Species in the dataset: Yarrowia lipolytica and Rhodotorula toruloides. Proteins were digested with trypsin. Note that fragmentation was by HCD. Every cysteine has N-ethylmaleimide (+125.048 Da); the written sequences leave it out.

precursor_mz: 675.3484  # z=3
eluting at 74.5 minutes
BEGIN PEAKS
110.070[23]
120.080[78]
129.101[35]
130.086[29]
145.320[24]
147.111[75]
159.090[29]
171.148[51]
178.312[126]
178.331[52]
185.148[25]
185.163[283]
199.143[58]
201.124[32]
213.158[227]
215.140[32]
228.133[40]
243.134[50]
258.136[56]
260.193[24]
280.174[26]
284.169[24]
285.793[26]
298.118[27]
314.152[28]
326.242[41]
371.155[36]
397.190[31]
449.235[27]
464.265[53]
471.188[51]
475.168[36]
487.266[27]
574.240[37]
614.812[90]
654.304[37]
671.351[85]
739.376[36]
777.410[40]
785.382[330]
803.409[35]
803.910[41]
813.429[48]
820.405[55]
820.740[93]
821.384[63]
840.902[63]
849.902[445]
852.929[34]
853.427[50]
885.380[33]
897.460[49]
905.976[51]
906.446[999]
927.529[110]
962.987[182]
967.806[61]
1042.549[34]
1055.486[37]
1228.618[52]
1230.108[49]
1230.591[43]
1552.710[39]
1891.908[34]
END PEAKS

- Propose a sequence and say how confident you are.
  1) VLLECIGEDPERDGLIK - near certain

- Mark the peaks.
  y15(2+) at 906.446; y14(2+) at 849.902; y13(2+) at 785.382; a2 at 185.163; b2 at 213.158; y16(2+) at 962.987; y8 at 927.529; y11(2+) at 614.812; y12(2+) at 671.351; y1 at 147.111; y14-H2O(2+) at 840.902; y8(2+) at 464.265; y11 at 1228.618; int(LEC) at 471.188; int(LE) at 243.134; b3 at 326.242; y13-NH3 at 1552.710; y1-H2O at 129.101; y9 at 1042.549; int(LE-CO) at 215.140; y1-NH3 at 130.086; y2 at 260.193

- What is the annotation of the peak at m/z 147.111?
  The peak at m/z 147.111 comes from y1, that is, the last residue (K), charge 1+.

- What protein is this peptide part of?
  GTP cyclohydrolase 1 (RHTO0S_05e09054g, A0A061AUS6, Rhodotorula toruloides), residues 145 to 161; it is shared, with other genes numbering 2.